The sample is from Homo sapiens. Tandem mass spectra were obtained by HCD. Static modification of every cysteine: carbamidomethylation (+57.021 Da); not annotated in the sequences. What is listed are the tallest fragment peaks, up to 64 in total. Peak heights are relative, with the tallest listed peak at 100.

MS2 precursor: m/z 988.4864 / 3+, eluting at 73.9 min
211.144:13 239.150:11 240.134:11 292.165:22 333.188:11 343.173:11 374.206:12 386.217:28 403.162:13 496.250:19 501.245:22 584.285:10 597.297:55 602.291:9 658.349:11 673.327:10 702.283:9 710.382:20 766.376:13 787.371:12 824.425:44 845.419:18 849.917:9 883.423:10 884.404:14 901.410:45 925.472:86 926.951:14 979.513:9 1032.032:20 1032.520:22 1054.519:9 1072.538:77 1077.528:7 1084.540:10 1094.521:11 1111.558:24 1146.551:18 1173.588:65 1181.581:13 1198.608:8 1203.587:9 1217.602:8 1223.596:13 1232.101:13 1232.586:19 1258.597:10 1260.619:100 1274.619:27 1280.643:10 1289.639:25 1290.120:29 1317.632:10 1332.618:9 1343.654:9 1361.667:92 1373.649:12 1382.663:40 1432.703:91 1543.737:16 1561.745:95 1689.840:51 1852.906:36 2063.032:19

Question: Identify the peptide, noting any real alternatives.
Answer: AKWDTANNPLYKEATSTFTNITYRGT
Conf.: 0.99
Also possible: none

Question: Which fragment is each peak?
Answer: int(PL) 211.144, int(YK) 292.165, y3+ 333.188, int(PLY) 374.206, b3+ 386.217, int(WDT) 403.162, y4+ 496.250, b4+ 501.245, b5-H2O+ 584.285, y5+ 597.297, b5+ 602.291, b6+ 673.327, y6+ 710.382, b13++ 766.376, b7+ 787.371, y7+ 824.425, y15++ 845.419, b8+ 901.410, y8+ 925.472, y16++ 926.951, y18++ 1032.032, y9-H2O+ 1054.519, y9+ 1072.538, b10-NH3+ 1094.521, b10+ 1111.558, y10+ 1173.588, y21++ 1181.581, y22-NH3++ 1223.596, y22++ 1232.101, y11+ 1260.619, b11+ 1274.619, y12-H2O+ 1343.654, y12+ 1361.667, y24-H2O++ 1373.649, y24++ 1382.663, y13+ 1432.703, y14-H2O+ 1543.737, y14+ 1561.745, y15+ 1689.840, y16+ 1852.906, y18+ 2063.032

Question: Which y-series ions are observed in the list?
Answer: y3, y4, y5, y6, y7, y8, y9, y10, y11, y12, y13, y14, y15, y16, y18, y21, y22 and y24.